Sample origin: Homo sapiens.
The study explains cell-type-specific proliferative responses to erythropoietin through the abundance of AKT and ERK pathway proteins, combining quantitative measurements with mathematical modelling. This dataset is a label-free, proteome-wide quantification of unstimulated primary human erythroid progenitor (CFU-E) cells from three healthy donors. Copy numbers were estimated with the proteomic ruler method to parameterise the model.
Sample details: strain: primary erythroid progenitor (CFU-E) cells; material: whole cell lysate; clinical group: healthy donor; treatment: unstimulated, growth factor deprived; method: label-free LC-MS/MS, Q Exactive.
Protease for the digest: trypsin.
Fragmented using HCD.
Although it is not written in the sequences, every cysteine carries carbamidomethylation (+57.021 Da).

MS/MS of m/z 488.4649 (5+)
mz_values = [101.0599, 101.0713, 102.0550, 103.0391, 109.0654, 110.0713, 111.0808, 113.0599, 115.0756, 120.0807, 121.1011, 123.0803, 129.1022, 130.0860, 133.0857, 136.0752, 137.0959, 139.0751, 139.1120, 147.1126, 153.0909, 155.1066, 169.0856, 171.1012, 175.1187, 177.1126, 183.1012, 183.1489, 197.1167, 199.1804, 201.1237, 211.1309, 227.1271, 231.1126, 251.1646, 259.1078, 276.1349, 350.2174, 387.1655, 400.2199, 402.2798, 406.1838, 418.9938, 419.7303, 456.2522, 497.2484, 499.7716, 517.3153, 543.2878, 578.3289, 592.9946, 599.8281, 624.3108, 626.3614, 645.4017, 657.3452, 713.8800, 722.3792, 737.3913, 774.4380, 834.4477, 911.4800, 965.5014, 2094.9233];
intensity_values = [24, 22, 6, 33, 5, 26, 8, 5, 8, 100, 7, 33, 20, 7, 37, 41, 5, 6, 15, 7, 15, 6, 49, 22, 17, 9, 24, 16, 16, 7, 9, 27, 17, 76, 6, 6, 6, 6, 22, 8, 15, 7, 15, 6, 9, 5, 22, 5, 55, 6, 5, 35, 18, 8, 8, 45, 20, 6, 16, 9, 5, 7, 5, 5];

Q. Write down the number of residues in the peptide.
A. 20 residues in total.

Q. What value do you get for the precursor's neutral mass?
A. The value is 2437.288 Da, the product of (m/z − 1.00728) and 5.

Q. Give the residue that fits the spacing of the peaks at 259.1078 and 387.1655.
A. Difference 128.0577, in line with glutamine (Q) (residue mass 128.0586).

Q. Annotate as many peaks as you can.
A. 175.1187 = y1 +R; 402.2798 = y3 +KV; 517.3153 = y4 +D; 645.4017 = y5 +K; 774.4380 = y6 +E; 456.2522 = y7++ +H; 499.7716 = y8++ +S; 543.2878 = y9++ +S; 599.8281 = y10++ +L; 400.2199 = y10+++; 657.3452 = y11++ +D; 713.8800 = y12++ +L; 259.1078 = b2 +[Gln->pyro-Glu]-QF; 387.1655 = b3 +Q; 722.3792 = b18+++; 231.1126 = a2; 201.1237 = internal LS; 276.1349 = internal FQ; 350.2174 = internal LHV; 101.0713 = Q immonium; 102.0550 = E immonium; 110.0713 = H immonium; 120.0807 = F immonium; 136.0752 = Y immonium

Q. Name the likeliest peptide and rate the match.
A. [Gln->pyro-Glu]-QFQYLHVLLDLSSHEKDKVR (high)